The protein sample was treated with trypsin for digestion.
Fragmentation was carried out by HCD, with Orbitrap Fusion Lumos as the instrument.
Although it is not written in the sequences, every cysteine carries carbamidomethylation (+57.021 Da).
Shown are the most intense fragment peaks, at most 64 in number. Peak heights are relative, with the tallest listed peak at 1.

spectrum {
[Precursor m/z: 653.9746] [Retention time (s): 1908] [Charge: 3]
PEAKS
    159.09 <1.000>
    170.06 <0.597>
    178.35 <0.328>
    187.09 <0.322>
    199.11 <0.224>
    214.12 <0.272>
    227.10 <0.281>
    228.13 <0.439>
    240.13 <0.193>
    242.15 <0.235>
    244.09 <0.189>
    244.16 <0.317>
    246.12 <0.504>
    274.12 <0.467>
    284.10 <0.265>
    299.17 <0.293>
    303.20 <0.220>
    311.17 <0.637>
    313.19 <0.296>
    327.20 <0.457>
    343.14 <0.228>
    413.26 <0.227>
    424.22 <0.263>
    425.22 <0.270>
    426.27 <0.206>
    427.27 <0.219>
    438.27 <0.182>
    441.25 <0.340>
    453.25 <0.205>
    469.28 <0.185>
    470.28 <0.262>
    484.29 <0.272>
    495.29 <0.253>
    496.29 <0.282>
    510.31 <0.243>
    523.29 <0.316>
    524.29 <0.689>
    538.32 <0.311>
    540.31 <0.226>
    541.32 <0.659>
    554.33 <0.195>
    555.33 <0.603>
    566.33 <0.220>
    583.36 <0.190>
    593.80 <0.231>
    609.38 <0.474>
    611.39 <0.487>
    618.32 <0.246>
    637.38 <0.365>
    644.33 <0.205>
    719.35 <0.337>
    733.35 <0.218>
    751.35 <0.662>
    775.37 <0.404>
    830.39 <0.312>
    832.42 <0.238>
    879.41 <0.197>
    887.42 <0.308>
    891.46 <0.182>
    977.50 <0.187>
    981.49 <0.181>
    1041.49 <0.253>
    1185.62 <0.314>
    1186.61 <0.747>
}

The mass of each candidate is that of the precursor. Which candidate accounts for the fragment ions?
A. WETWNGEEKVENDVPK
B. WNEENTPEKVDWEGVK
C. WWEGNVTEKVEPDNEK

Option B. Matched b and y ions: 4 for A, 9 for B and 3 for C.

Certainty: 0.99
Peak annotations: 159.09 (immonium W), 284.10 (b_2-NH3), 303.20 (y_3), 593.80 (y_10^2), 618.32 (y_5), 644.33 (y_11^2), 733.35 (y_6), 830.39 (y_14^2), 832.42 (y_7), 887.42 (y_15^2), 1186.61 (y_10)